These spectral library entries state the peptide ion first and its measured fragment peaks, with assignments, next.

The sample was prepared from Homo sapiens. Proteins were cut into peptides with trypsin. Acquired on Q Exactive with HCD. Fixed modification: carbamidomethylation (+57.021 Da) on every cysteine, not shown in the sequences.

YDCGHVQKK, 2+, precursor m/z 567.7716
m/z 1099.3380 intensidad 18, m/z 1006.4401 intensidad 91
m/z 988.4296 intensidad 111 <b(8)>, m/z 971.4738 intensidad 340 <y(8)>
m/z 954.4445 intensidad 33 <y(8)-NH3>, m/z 953.4609 intensidad 19 <y(8)-H2O>
m/z 860.3325 intensidad 228 <b(7)>, m/z 856.4432 intensidad 378 <y(7)>
m/z 839.4159 intensidad 36 <y(7)-NH3>, m/z 838.4296 intensidad 18
m/z 825.3596 intensidad 73, m/z 749.2953 intensidad 32
m/z 732.2740 intensidad 243 <b(6)>, m/z 710.3364 intensidad 105
m/z 704.2791 intensidad 90 <a(6)>, m/z 697.2697 intensidad 104
m/z 696.4138 intensidad 276 <y(6)>, m/z 693.3112 intensidad 36
m/z 639.3899 intensidad 142 <y(5)>, m/z 633.2061 intensidad 245 <b(5)>
m/z 605.2118 intensidad 212 <a(5)>, m/z 589.7137 intensidad 17
m/z 582.2436 intensidad 100, m/z 564.4479 intensidad 17
m/z 559.2581 intensidad 104 <prec-NH3++>, m/z 558.7648 intensidad 112 <prec-H2O++>
m/z 550.3080 intensidad 66, m/z 550.1835 intensidad 17
m/z 506.2939 intensidad 19, m/z 503.7232 intensidad 21
m/z 502.3334 intensidad 183 <y(4)>, m/z 493.2870 intensidad 22 <int. HVQK>
m/z 486.2734 intensidad 22, m/z 486.2381 intensidad 435 <y(8)++>
m/z 477.7278 intensidad 38 <y(8)-NH3++>, m/z 477.2361 intensidad 29 <y(8)-H2O++>
m/z 454.1857 intensidad 133 <int. CGHV>, m/z 439.1264 intensidad 36 <b(3)>
m/z 437.1595 intensidad 16, m/z 428.7255 intensidad 630 <y(7)++>
m/z 426.1884 intensidad 20, m/z 422.2138 intensidad 40 <int. GHVQ>
m/z 420.2127 intensidad 96 <y(7)-NH3++>, m/z 419.7207 intensidad 64
m/z 411.2071 intensidad 26, m/z 403.2659 intensidad 121 <y(3)>
m/z 386.2387 intensidad 80 <y(3)-NH3>, m/z 385.2555 intensidad 88 <y(3)-H2O>
m/z 368.2249 intensidad 17, m/z 355.1174 intensidad 97 <int. CGH>
m/z 343.2325 intensidad 17, m/z 326.2059 intensidad 29
m/z 320.2001 intensidad 32 <y(5)++>, m/z 308.1707 intensidad 24
m/z 303.8793 intensidad 40, m/z 294.1549 intensidad 31 <int. GHV>
m/z 279.0966 intensidad 148 <b(2)>, m/z 276.0646 intensidad 19 <int. DC>
m/z 275.2069 intensidad 203 <y(2)>, m/z 257.1968 intensidad 67 <y(2)-H2O>
m/z 257.1599 intensidad 21 <int. QK>, m/z 251.1017 intensidad 262 <a(2)>
m/z 240.1337 intensidad 81, m/z 239.1498 intensidad 61
m/z 237.1335 intensidad 22 <int. HV>, m/z 233.0915 intensidad 188
m/z 228.1335 intensidad 36 <int. VQ>, m/z 209.1389 intensidad 17 <int. HV-CO>
m/z 209.1291 intensidad 54, m/z 207.1123 intensidad 24
m/z 197.1282 intensidad 18, m/z 195.0875 intensidad 25 <int. GH>
m/z 190.5307 intensidad 18, m/z 175.1186 intensidad 21
m/z 166.5723 intensidad 16, m/z 147.1123 intensidad 440 <y(1)>
m/z 138.0658 intensidad 15, m/z 136.0754 intensidad 999 <immonium Y>
m/z 133.0609 intensidad 18, m/z 133.0425 intensidad 173 <immonium C(cam)>
m/z 130.0859 intensidad 233 <y(1)-NH3>, m/z 129.1020 intensidad 590 <y(1)-H2O>
m/z 110.0713 intensidad 105 <immonium H>, m/z 101.1075 intensidad 24 <immonium K>
Probability: 99%

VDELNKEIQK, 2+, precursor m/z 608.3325
m/z 1116.5848 intensidad 381 <y(9)>, m/z 1099.5547 intensidad 99 <y(9)-NH3>
m/z 1069.5425 intensidad 122 <b(9)>, m/z 1027.5646 intensidad 82
m/z 1001.5604 intensidad 269 <y(8)>, m/z 984.5358 intensidad 49 <y(8)-NH3>
m/z 950.4562 intensidad 386, m/z 941.4935 intensidad 286 <b(8)>
m/z 923.4623 intensidad 132, m/z 922.4570 intensidad 110
m/z 903.3976 intensidad 98, m/z 898.5174 intensidad 49
m/z 872.5185 intensidad 426 <y(7)>, m/z 871.3094 intensidad 93
m/z 855.4727 intensidad 50, m/z 842.4197 intensidad 134
m/z 828.4068 intensidad 357 <b(7)>, m/z 821.4137 intensidad 263
m/z 810.3972 intensidad 179 <b(7)-H2O>, m/z 807.3096 intensidad 102
m/z 804.3291 intensidad 45, m/z 764.3899 intensidad 128
m/z 759.4349 intensidad 679 <y(6)>, m/z 742.4061 intensidad 111 <y(6)-NH3>
m/z 736.3929 intensidad 119, m/z 732.8661 intensidad 55
m/z 729.3386 intensidad 110, m/z 727.4016 intensidad 47
m/z 726.4077 intensidad 107, m/z 724.2733 intensidad 336
m/z 713.3989 intensidad 50, m/z 709.3846 intensidad 51
m/z 653.2363 intensidad 290, m/z 645.3927 intensidad 251 <y(5)>
m/z 614.3148 intensidad 45, m/z 613.3273 intensidad 57
m/z 601.3280 intensidad 125, m/z 599.8168 intensidad 137 <prec-NH3++>
m/z 596.2993 intensidad 100, m/z 586.9258 intensidad 125
m/z 586.5897 intensidad 130, m/z 580.5874 intensidad 80
m/z 573.3325 intensidad 50, m/z 563.2452 intensidad 51
m/z 558.7970 intensidad 708 <y(9)++>, m/z 550.2820 intensidad 92 <y(9)-NH3++>
m/z 538.2098 intensidad 205, m/z 517.2965 intensidad 214 <y(4)>
m/z 501.2839 intensidad 400 <y(8)++>, m/z 499.2870 intensidad 52 <y(4)-H2O>
m/z 492.2791 intensidad 367 <y(8)-H2O++>, m/z 485.2816 intensidad 999
m/z 483.7650 intensidad 48, m/z 472.2018 intensidad 46 <int. DELN>
m/z 456.2565 intensidad 209, m/z 449.7643 intensidad 309
m/z 441.2499 intensidad 50, m/z 436.7627 intensidad 52 <y(7)++>
m/z 404.1584 intensidad 114, m/z 388.2540 intensidad 181 <y(3)>
m/z 380.2198 intensidad 111 <y(6)++>, m/z 378.1792 intensidad 146
m/z 358.1603 intensidad 93 <int. DEL>, m/z 344.1450 intensidad 571 <b(3)>
m/z 334.1049 intensidad 100, m/z 275.1709 intensidad 231 <y(2)>
m/z 259.0736 intensidad 45, m/z 258.1446 intensidad 356 <y(2)-NH3>
m/z 257.1607 intensidad 210 <y(2)-H2O>, m/z 247.0741 intensidad 55
m/z 245.0769 intensidad 296 <int. DE>, m/z 243.1448 intensidad 93 <int. NK>
m/z 242.1496 intensidad 46 <int. IQ>, m/z 240.1337 intensidad 232
m/z 239.1494 intensidad 139, m/z 226.1178 intensidad 141
m/z 218.1490 intensidad 112, m/z 217.0811 intensidad 46 <int. DE-CO>
m/z 215.1393 intensidad 161, m/z 215.1026 intensidad 752 <b(2)>
m/z 213.1590 intensidad 52, m/z 209.1028 intensidad 48
m/z 195.0762 intensidad 47, m/z 187.1434 intensidad 144
m/z 187.1074 intensidad 252 <a(2)>, m/z 187.0708 intensidad 82
m/z 185.1645 intensidad 55, m/z 175.1190 intensidad 261
m/z 169.0968 intensidad 235, m/z 161.0914 intensidad 113
m/z 147.1125 intensidad 737 <y(1)>, m/z 141.1015 intensidad 116
m/z 136.0755 intensidad 374, m/z 130.0861 intensidad 428 <y(1)-NH3>
m/z 129.1021 intensidad 934 <y(1)-H2O>, m/z 120.0807 intensidad 53
m/z 112.0868 intensidad 48, m/z 110.0713 intensidad 238
m/z 102.0552 intensidad 252 <immonium E>, m/z 101.0712 intensidad 242 <immonium Q>
Probability: 99%

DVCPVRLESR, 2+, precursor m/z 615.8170
m/z 1074.5210 intensidad 53, m/z 1071.6135 intensidad 16
m/z 1056.5114 intensidad 45 <b(9)>, m/z 1028.5178 intensidad 17 <a(9)>
m/z 1022.4963 intensidad 20, m/z 999.4985 intensidad 89 <y(8)-NH3>
m/z 986.4677 intensidad 128, m/z 972.5455 intensidad 47
m/z 969.4801 intensidad 274 <b(8)>, m/z 956.5077 intensidad 22
m/z 955.5233 intensidad 26, m/z 941.4849 intensidad 92 <a(8)>
m/z 923.4278 intensidad 35, m/z 889.4143 intensidad 408
m/z 888.4153 intensidad 30, m/z 866.4257 intensidad 26
m/z 856.4962 intensidad 23 <y(7)>, m/z 854.4552 intensidad 43
m/z 843.5038 intensidad 30, m/z 839.4714 intensidad 268 <y(7)-NH3>
m/z 826.4590 intensidad 18, m/z 824.3578 intensidad 93
m/z 814.4763 intensidad 19, m/z 812.3545 intensidad 40
m/z 796.4658 intensidad 46, m/z 792.3612 intensidad 95
m/z 775.3322 intensidad 68, m/z 753.3441 intensidad 226
m/z 742.4199 intensidad 26 <y(6)-NH3>, m/z 736.3190 intensidad 16
m/z 727.3560 intensidad 23 <b(6)>, m/z 664.3038 intensidad 165
m/z 656.2911 intensidad 46, m/z 643.3511 intensidad 34 <y(5)-NH3>
m/z 607.3016 intensidad 82 <prec-NH3++>, m/z 606.8079 intensidad 65 <prec-H2O++>
m/z 577.2715 intensidad 97, m/z 570.3110 intensidad 19
m/z 558.3019 intensidad 543 <y(9)++>, m/z 536.3106 intensidad 37
m/z 520.1841 intensidad 23, m/z 508.7674 intensidad 54 <y(8)++>
m/z 504.2760 intensidad 36 <y(4)>, m/z 502.2393 intensidad 79
m/z 500.2543 intensidad 97 <y(8)-NH3++>, m/z 493.7371 intensidad 999
m/z 484.7334 intensidad 17, m/z 474.2420 intensidad 20
m/z 445.2110 intensidad 347, m/z 436.6998 intensidad 25
m/z 436.2050 intensidad 22, m/z 431.2034 intensidad 108
m/z 428.7534 intensidad 57 <y(7)++>, m/z 420.2391 intensidad 61 <y(7)-NH3++>
m/z 410.2028 intensidad 17, m/z 403.2082 intensidad 38
m/z 387.6785 intensidad 20, m/z 377.1758 intensidad 55
m/z 375.1329 intensidad 38 <b(3)>, m/z 365.1271 intensidad 67
m/z 328.6498 intensidad 20, m/z 323.1710 intensidad 28
m/z 313.1496 intensidad 18, m/z 308.1714 intensidad 77
m/z 275.1712 intensidad 31, m/z 274.1181 intensidad 42
m/z 262.1507 intensidad 429 <y(2)>, m/z 245.1241 intensidad 22 <y(2)-NH3>
m/z 245.0769 intensidad 73, m/z 232.1289 intensidad 21
m/z 229.1183 intensidad 58, m/z 226.1183 intensidad 50
m/z 217.0818 intensidad 89, m/z 215.1022 intensidad 47 <b(2)>
m/z 209.1031 intensidad 116, m/z 204.1339 intensidad 26
m/z 201.1233 intensidad 36, m/z 199.0717 intensidad 22
m/z 195.1127 intensidad 31, m/z 192.0763 intensidad 23
m/z 187.1075 intensidad 135 <a(2)>, m/z 181.1081 intensidad 18
m/z 181.0606 intensidad 28, m/z 177.1020 intensidad 21
m/z 175.1188 intensidad 207 <y(1)>, m/z 159.0762 intensidad 28
m/z 158.0922 intensidad 23 <y(1)-NH3>, m/z 153.9568 intensidad 18
m/z 153.9484 intensidad 28, m/z 147.1125 intensidad 33
m/z 136.0757 intensidad 22, m/z 133.0428 intensidad 235 <immonium C(cam)>
m/z 131.0815 intensidad 19, m/z 130.0861 intensidad 19
m/z 129.1021 intensidad 67, m/z 126.0550 intensidad 21
m/z 120.0807 intensidad 32, m/z 115.0866 intensidad 18
m/z 112.0871 intensidad 30 <immonium R-NH3>, m/z 110.0713 intensidad 53
Probability: 99%

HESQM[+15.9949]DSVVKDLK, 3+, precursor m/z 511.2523
m/z 1135.4894 intensidad 41, m/z 1071.4957 intensidad 44
m/z 1029.4285 intensidad 137 <b(9)>, m/z 1006.4485 intensidad 76
m/z 986.5502 intensidad 40 <y(9)-CH4SO>, m/z 965.4282 intensidad 82 <b(9)-CH4SO>
m/z 942.4498 intensidad 46, m/z 930.3593 intensidad 188 <b(8)>
m/z 912.3494 intensidad 102 <b(8)-H2O>, m/z 903.5116 intensidad 139 <y(8)>
m/z 866.3613 intensidad 71 <b(8)-CH4SO>, m/z 848.3509 intensidad 53
m/z 831.2903 intensidad 164 <b(7)>, m/z 813.2802 intensidad 173 <b(7)-H2O>
m/z 788.4843 intensidad 203 <y(7)>, m/z 767.2937 intensidad 94 <b(7)-CH4SO>
m/z 749.2797 intensidad 46, m/z 744.2588 intensidad 196 <b(6)>
m/z 701.4539 intensidad 214 <y(6)>, m/z 680.2605 intensidad 99 <b(6)-CH4SO>
m/z 679.3105 intensidad 41, m/z 644.3240 intensidad 56
m/z 636.7773 intensidad 286 <b(11)++>, m/z 633.3236 intensidad 47 <y(11)++>
m/z 629.2314 intensidad 122 <b(5)>, m/z 627.7727 intensidad 69 <b(11)-H2O++>
m/z 612.2057 intensidad 46 <b(5)-NH3>, m/z 604.7789 intensidad 231
m/z 602.3856 intensidad 548 <y(5)>, m/z 595.7736 intensidad 56
m/z 584.3746 intensidad 55 <y(5)-H2O>, m/z 565.2356 intensidad 47 <b(5)-CH4SO>
m/z 555.3499 intensidad 38, m/z 529.2968 intensidad 126
m/z 503.3171 intensidad 270 <y(4)>, m/z 489.9176 intensidad 99 <prec-CH4SO+++>
m/z 488.2519 intensidad 61, m/z 485.3063 intensidad 56 <y(4)-H2O>
m/z 483.3383 intensidad 41, m/z 482.1981 intensidad 499 <b(4)>
m/z 464.1875 intensidad 81 <b(4)-H2O>, m/z 456.2808 intensidad 81 <int. VKDL>
m/z 454.2023 intensidad 45 <a(4)>, m/z 442.6799 intensidad 41
m/z 442.2646 intensidad 60 <int. VVKD>, m/z 416.1490 intensidad 122 <b(7)++>
m/z 407.1444 intensidad 75 <b(7)-H2O++>, m/z 404.6774 intensidad 58
m/z 394.7468 intensidad 51 <y(7)++>, m/z 385.2070 intensidad 97
m/z 384.1501 intensidad 87, m/z 375.2231 intensidad 238 <y(3)>
m/z 375.1455 intensidad 90, m/z 372.6335 intensidad 99 <b(6)++>
m/z 371.1671 intensidad 109, m/z 370.1534 intensidad 70
m/z 366.6317 intensidad 46, m/z 357.2127 intensidad 86 <y(3)-H2O>
m/z 354.1401 intensidad 91 <b(3)>, m/z 343.1968 intensidad 167 <int. VKD>
m/z 340.6343 intensidad 84, m/z 336.1293 intensidad 59 <b(3)-H2O>
m/z 332.1208 intensidad 52, m/z 315.1204 intensidad 185 <b(5)++>
m/z 309.1189 intensidad 49, m/z 306.6071 intensidad 66 <b(5)-NH3++>
m/z 306.1180 intensidad 61 <b(5)-H2O++>, m/z 301.6972 intensidad 38 <y(5)++>
m/z 283.1216 intensidad 59, m/z 272.1235 intensidad 60
m/z 267.1082 intensidad 436 <b(2)>, m/z 263.0691 intensidad 67 <int. M[+15.9949]D>
m/z 260.6108 intensidad 71, m/z 260.1964 intensidad 992 <y(2)>
m/z 249.0977 intensidad 124 <b(2)-H2O>, m/z 244.1288 intensidad 126 <int. KD>
m/z 243.1698 intensidad 37 <y(2)-NH3>, m/z 242.1856 intensidad 128 <y(2)-H2O>
m/z 241.6029 intensidad 98 <b(4)++>, m/z 239.1134 intensidad 166 <a(2)>
m/z 228.1703 intensidad 102 <int. VK>, m/z 227.6055 intensidad 61
m/z 226.1184 intensidad 90, m/z 221.1031 intensidad 50
m/z 216.0974 intensidad 41 <int. SQ>, m/z 199.1072 intensidad 65
m/z 199.0709 intensidad 39, m/z 187.1075 intensidad 54 <int. SV>
m/z 175.1187 intensidad 59, m/z 175.0712 intensidad 58
m/z 159.1125 intensidad 77 <int. SV-CO>, m/z 147.1124 intensidad 573 <y(1)>
m/z 139.0864 intensidad 39, m/z 138.0658 intensidad 41
m/z 136.0752 intensidad 53, m/z 130.0860 intensidad 298 <y(1)-NH3>
m/z 129.1020 intensidad 999 <y(1)-H2O>, m/z 110.0713 intensidad 707 <immonium H>
m/z 102.0553 intensidad 51 <immonium E>, m/z 101.0711 intensidad 47 <immonium Q>
Probability: 99%

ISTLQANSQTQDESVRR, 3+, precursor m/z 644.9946
m/z 1373.6443 intensidad 29 <y(12)-NH3>, m/z 1302.6049 intensidad 29 <y(11)-NH3>
m/z 1289.6821 intensidad 32, m/z 1188.5613 intensidad 26 <y(10)-NH3>
m/z 1163.4360 intensidad 34, m/z 1101.5297 intensidad 28 <y(9)-NH3>
m/z 1063.5867 intensidad 27, m/z 1029.5006 intensidad 32
m/z 991.5407 intensidad 39, m/z 973.4651 intensidad 48 <y(8)-NH3>
m/z 915.4455 intensidad 35, m/z 910.4454 intensidad 855 <y(16)++>
m/z 904.5099 intensidad 39, m/z 901.9402 intensidad 127 <y(16)-NH3++>
m/z 901.4401 intensidad 105 <y(16)-H2O++>, m/z 892.4336 intensidad 100
m/z 888.9391 intensidad 29, m/z 879.3558 intensidad 195
m/z 875.9463 intensidad 47, m/z 875.4583 intensidad 41
m/z 874.4501 intensidad 32, m/z 872.4229 intensidad 56 <y(7)-NH3>
m/z 870.8478 intensidad 30, m/z 870.4290 intensidad 26
m/z 866.9294 intensidad 649 <y(15)++>, m/z 858.4194 intensidad 73 <y(15)-NH3++>
m/z 857.9223 intensidad 45 <y(15)-H2O++>, m/z 847.4308 intensidad 41
m/z 844.9205 intensidad 34, m/z 837.4132 intensidad 31
m/z 835.4167 intensidad 30, m/z 828.4117 intensidad 32
m/z 816.4052 intensidad 428 <y(14)++>, m/z 807.8955 intensidad 31 <y(14)-NH3++>
m/z 805.3317 intensidad 72, m/z 798.8900 intensidad 38
m/z 795.8543 intensidad 33, m/z 791.4232 intensidad 100
m/z 765.3549 intensidad 30, m/z 759.8638 intensidad 999 <y(13)++>
m/z 751.3524 intensidad 472 <y(13)-NH3++>, m/z 750.8592 intensidad 135 <y(13)-H2O++>
m/z 744.3588 intensidad 48 <y(6)-NH3>, m/z 742.8411 intensidad 54
m/z 742.3450 intensidad 46, m/z 704.3933 intensidad 32
m/z 695.8348 intensidad 892 <y(12)++>, m/z 687.3223 intensidad 61 <y(12)-NH3++>
m/z 686.8317 intensidad 29 <y(12)-H2O++>, m/z 660.3167 intensidad 325 <y(11)++>
m/z 657.2964 intensidad 37, m/z 651.8043 intensidad 46 <y(11)-NH3++>
m/z 629.3406 intensidad 37 <y(5)-NH3>, m/z 628.3455 intensidad 152 <y(5)-H2O>
m/z 612.8105 intensidad 70, m/z 603.2958 intensidad 120 <y(10)++>
m/z 595.2894 intensidad 42, m/z 572.2855 intensidad 78
m/z 559.7818 intensidad 38 <y(9)++>, m/z 518.2408 intensidad 34
m/z 517.3185 intensidad 43 <y(4)>, m/z 500.9084 intensidad 75
m/z 495.7526 intensidad 35 <y(8)++>, m/z 489.9186 intensidad 235
m/z 452.7014 intensidad 48, m/z 430.2297 intensidad 30 <int. STLQ>
m/z 406.2315 intensidad 200, m/z 325.1870 intensidad 33
m/z 323.6854 intensidad 48 <y(5)++>, m/z 303.8803 intensidad 40
m/z 302.1700 intensidad 62 <b(3)>, m/z 284.1599 intensidad 371 <b(3)-H2O>
m/z 275.1712 intensidad 38, m/z 266.1493 intensidad 103
m/z 260.1964 intensidad 79, m/z 258.1447 intensidad 32
m/z 258.1082 intensidad 45, m/z 242.1492 intensidad 90 <int. LQ>
m/z 238.1550 intensidad 35, m/z 215.1386 intensidad 64 <int. TL>
m/z 201.1231 intensidad 140 <b(2)>, m/z 200.1030 intensidad 52 <int. QA>
m/z 197.1281 intensidad 45 <int. TL-H2O>, m/z 187.1438 intensidad 196 <int. TL-CO>
m/z 186.1234 intensidad 49, m/z 183.1124 intensidad 66 <b(2)-H2O>
m/z 175.1187 intensidad 152 <y(1)>, m/z 173.1282 intensidad 169 <a(2)>
m/z 171.0762 intensidad 30, m/z 169.1336 intensidad 38
m/z 155.1177 intensidad 41, m/z 155.0812 intensidad 29
m/z 147.1125 intensidad 105, m/z 136.0754 intensidad 28
m/z 130.0860 intensidad 49, m/z 129.1020 intensidad 278
m/z 110.0715 intensidad 31, m/z 101.2143 intensidad 30
m/z 101.1586 intensidad 36, m/z 101.0712 intensidad 84 <immonium Q>
Probability: 99%

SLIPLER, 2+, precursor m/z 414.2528
m/z 627.3804 intensidad 213 <y(5)>, m/z 514.2966 intensidad 999 <y(4)>
m/z 497.2698 intensidad 67 <y(4)-NH3>, m/z 496.2880 intensidad 14 <y(4)-H2O>
m/z 454.2647 intensidad 11, m/z 417.2441 intensidad 60 <y(3)>
m/z 400.2176 intensidad 19 <y(3)-NH3>, m/z 397.2078 intensidad 16
m/z 343.1601 intensidad 20, m/z 340.1859 intensidad 18 <int. PLE>
m/z 326.1335 intensidad 13, m/z 315.1676 intensidad 11
m/z 314.1932 intensidad 10 <y(5)++>, m/z 304.1607 intensidad 29 <y(2)>
m/z 287.1340 intensidad 19 <y(2)-NH3>, m/z 269.1239 intensidad 14
m/z 268.1648 intensidad 15, m/z 257.6521 intensidad 165 <y(4)++>
m/z 244.0920 intensidad 26, m/z 243.1333 intensidad 11 <int. LE>
m/z 214.1181 intensidad 51, m/z 211.1437 intensidad 32 <int. IP>
m/z 201.1229 intensidad 348 <b(2)>, m/z 185.1283 intensidad 12
m/z 183.1489 intensidad 36 <int. IP-CO>, m/z 183.1125 intensidad 39 <b(2)-H2O>
m/z 175.1186 intensidad 118 <y(1)>, m/z 173.1281 intensidad 441 <a(2)>
m/z 158.0918 intensidad 11 <y(1)-NH3>, m/z 136.0754 intensidad 14
Probability: 99%